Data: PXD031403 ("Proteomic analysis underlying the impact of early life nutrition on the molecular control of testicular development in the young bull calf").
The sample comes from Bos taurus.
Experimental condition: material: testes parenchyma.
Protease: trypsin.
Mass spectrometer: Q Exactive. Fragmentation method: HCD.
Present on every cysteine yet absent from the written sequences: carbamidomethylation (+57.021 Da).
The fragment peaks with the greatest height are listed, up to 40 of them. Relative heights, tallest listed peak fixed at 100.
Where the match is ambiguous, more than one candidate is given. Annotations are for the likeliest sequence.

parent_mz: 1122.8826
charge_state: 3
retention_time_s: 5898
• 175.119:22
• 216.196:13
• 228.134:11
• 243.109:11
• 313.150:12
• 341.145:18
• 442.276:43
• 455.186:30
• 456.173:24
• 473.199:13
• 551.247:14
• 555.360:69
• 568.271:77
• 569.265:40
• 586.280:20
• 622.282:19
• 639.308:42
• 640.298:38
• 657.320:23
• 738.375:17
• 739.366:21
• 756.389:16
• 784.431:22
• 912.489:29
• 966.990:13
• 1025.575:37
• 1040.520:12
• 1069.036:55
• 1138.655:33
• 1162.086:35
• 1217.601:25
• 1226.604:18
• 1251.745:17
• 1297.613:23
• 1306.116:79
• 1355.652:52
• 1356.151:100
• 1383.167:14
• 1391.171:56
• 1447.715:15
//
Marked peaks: [(175.119, "y1"), (442.276, "y4"), (555.360, "y5"), (784.431, "y7"), (912.489, "y8"), (1025.575, "y9"), (1138.655, "y10"), (1251.745, "y11"), (966.990, "y17 2+"), (1040.520, "y18 2+"), (1069.036, "y19 2+"), (1162.086, "y20 2+"), (1306.116, "y22 2+"), (1355.652, "y23 2+"), (1391.171, "y24 2+"), (1447.715, "y25 2+"), (473.199, "b5"), (586.280, "b6"), (657.320, "b7"), (756.389, "b8"), (1217.601, "y21-NH3 2+"), (1297.613, "y22-NH3 2+"), (341.145, "b4-H2O"), (455.186, "b5-H2O"), (456.173, "b5-NH3"), (568.271, "b6-H2O"), (639.308, "b7-H2O"), (640.298, "b7-NH3"), (738.375, "b8-H2O"), (739.366, "b8-NH3"), (228.134, "internal-NL"), (243.109, "internal-QN"), (1356.151, "y23 2+ 13C")]
Proposed peptides:
#1 ETGANLAVCQWGFDDEANHLLLQNDLPAVR [very strong]
Modified residues: only the fixed ones; Chemical formula: C146H224N42O48S; Calculated monoisotopic mass: 3365.6099 Da; Error: +4.8 ppm; Backbone bonds with an ion: 16 of 29; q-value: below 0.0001; Source protein: T-complex protein 1 subunit epsilon (CCT5, F1MWD3); Residues: 294-323; Observed mass: 3365.626 Da; Residues whose order the peaks leave open: E1-N5, C9-Q10, D14-H19, N24-D25, P27-V29